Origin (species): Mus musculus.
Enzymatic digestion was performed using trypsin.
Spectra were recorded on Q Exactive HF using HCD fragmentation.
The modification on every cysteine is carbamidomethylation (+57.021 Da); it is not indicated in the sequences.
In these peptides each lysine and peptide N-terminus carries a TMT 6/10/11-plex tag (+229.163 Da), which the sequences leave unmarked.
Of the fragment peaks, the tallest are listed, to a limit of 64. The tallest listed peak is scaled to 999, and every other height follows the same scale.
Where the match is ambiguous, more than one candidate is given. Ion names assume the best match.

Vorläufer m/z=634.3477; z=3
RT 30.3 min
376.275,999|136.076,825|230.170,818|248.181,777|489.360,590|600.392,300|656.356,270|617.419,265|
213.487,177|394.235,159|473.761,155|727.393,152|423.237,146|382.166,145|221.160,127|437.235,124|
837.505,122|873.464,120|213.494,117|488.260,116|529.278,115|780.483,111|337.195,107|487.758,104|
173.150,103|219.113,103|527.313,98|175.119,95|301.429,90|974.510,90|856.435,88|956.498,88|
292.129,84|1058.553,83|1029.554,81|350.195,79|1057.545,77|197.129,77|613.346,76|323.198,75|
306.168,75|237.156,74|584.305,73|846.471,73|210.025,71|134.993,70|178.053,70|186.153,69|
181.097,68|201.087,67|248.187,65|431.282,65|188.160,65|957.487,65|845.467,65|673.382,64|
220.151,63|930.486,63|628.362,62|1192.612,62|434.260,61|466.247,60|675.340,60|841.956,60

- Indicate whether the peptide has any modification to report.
  Yes. Modification entry: oxidation on M8.

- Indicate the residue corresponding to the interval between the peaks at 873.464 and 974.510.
  The gap equals 101.046 and corresponds to threonine (T), which has a residue mass of 101.048.

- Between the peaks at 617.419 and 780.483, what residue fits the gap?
  Observed 163.064, residue mass 163.063, matched to tyrosine (Y).

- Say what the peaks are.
  376.28 = y1 +K, 489.36 = y2 +I, 617.42 = y3 +Q, 780.48 = y4 +Y, 237.16 = b2^2+ +SR, 673.38 = b4 +AE, 337.20 = b4^2+, 873.46 = b6 +AE, 437.24 = b6^2+, 974.51 = b7 +T, 487.76 = b7^2+, 600.39 = y3-NH3, 527.31 = b3-NH3, 656.36 = b4-NH3, 727.39 = b5-NH3, 856.44 = b6-NH3, 956.50 = b7-H2O, 957.49 = b7-NH3, 1057.55 = b8-CH4SO, 845.47 = a6, 201.09 = int AE, 292.13 = int YQ, 136.08 = imm. Y, 230.17 = cleaved tag, 488.26 = b7^2+ 13C, 1058.55 = b8-CH4SO 13C

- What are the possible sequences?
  {"SRAEAETM[Oxidation]YQIK": "99%"}

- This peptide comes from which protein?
  Keratin, type II cytoskeletal 8 (Krt8, P11679), residues 280 to 291.